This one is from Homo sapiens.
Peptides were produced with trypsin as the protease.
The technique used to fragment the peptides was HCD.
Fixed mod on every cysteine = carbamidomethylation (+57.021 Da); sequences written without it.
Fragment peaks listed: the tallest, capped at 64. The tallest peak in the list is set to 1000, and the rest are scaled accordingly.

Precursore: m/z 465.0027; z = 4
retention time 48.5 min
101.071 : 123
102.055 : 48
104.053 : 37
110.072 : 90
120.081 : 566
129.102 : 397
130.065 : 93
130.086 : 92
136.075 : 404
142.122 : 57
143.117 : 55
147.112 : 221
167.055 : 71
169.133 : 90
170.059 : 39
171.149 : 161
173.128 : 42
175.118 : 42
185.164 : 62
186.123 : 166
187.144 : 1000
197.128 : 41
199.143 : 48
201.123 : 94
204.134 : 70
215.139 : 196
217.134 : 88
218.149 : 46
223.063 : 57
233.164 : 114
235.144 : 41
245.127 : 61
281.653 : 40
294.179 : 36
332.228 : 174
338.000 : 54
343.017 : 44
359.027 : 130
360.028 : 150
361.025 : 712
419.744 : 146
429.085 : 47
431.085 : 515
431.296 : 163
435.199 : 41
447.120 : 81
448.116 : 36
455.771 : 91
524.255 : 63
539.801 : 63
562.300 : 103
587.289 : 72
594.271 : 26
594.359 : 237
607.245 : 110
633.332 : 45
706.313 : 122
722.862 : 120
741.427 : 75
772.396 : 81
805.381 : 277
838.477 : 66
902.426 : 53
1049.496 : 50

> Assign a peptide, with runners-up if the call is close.
* TIVVYRN[+0.9840]GDPFYVGKK, probability 0.99

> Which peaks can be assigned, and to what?
147.11 y1, 332.23 y3, 431.30 y4, 594.36 y5, 741.43 y6, 838.48 y7, 419.74 y7(2+), 722.86 y12(2+), 772.40 y13(2+), 215.14 b2, 129.10 y1-H2O, 130.09 y1-NH3, 197.13 b2-H2O, 187.14 a2, 171.15 internal VV-CO, 186.12 internal GK, 199.14 internal VV, 217.13 internal PF-CO, 245.13 internal PF, 435.20 internal YRN[+0.9840], 120.08 F immonium, 136.08 Y immonium

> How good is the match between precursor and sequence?
With a calculated m/z of 465.0031, the error comes to -0.8 ppm.

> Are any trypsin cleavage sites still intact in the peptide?
Yes, 2; the enzyme did not cut after R6 and K15.

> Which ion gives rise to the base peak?
mz=187.144; ion=a2; description=the first 2 residues (TI), charge 1+, minus CO

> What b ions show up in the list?
b2.